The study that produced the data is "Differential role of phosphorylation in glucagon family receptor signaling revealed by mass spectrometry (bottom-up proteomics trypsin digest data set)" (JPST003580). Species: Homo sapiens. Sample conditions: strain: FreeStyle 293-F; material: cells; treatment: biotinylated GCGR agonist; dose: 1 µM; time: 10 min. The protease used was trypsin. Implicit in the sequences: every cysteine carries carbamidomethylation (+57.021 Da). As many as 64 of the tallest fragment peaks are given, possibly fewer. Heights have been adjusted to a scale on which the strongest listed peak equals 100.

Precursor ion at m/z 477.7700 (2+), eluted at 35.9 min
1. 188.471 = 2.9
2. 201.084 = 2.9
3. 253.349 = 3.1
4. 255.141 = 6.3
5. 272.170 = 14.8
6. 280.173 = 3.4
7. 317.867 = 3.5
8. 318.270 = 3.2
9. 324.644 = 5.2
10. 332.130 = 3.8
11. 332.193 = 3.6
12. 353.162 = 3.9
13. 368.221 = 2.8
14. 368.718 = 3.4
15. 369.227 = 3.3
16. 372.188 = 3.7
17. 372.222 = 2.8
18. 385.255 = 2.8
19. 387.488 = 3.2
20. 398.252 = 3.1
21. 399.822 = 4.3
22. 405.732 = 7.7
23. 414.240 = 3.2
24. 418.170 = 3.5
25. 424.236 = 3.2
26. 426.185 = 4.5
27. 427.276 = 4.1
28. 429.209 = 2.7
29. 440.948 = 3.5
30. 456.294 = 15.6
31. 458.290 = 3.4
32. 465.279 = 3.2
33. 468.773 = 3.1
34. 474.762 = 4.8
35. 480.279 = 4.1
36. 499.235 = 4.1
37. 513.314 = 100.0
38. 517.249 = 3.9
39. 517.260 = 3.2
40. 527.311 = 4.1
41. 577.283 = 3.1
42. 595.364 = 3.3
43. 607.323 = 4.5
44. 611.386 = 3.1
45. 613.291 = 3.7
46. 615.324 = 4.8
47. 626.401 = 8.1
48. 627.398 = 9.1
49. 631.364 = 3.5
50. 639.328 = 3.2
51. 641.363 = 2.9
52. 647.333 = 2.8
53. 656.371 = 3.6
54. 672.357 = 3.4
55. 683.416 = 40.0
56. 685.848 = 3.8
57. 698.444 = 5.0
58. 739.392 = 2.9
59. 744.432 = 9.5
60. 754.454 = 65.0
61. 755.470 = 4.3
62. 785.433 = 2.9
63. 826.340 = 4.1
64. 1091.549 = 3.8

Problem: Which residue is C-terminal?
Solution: R (arginine).

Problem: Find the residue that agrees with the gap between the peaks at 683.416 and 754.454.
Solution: The observed gap, 71.038, agrees with the residue mass of alanine (A), 71.037.

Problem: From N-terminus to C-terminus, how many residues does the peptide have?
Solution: It has 10 residues.

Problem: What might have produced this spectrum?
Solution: AEAGLGALPR
Reliability: high, 99%

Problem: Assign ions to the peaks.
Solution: 272.170 [y2 +PR] | 385.255 [y3 +L] | 456.294 [y4 +A] | 513.314 [y5 +G] | 626.401 [y6 +L] | 683.416 [y7 +G] | 754.454 [y8 +A] | 201.084 [b2 +AE] | 255.141 [y2-NH3] | 468.773 [precursor-H2O++]

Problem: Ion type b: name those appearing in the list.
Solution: b2.

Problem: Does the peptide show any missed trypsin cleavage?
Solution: Zero.

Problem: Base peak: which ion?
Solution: For m/z 513.314, the assignment is y5: the last 5 residues (GALPR), charge 1+.

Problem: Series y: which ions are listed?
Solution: y2, y3, y4, y5, y6, y7 and y8.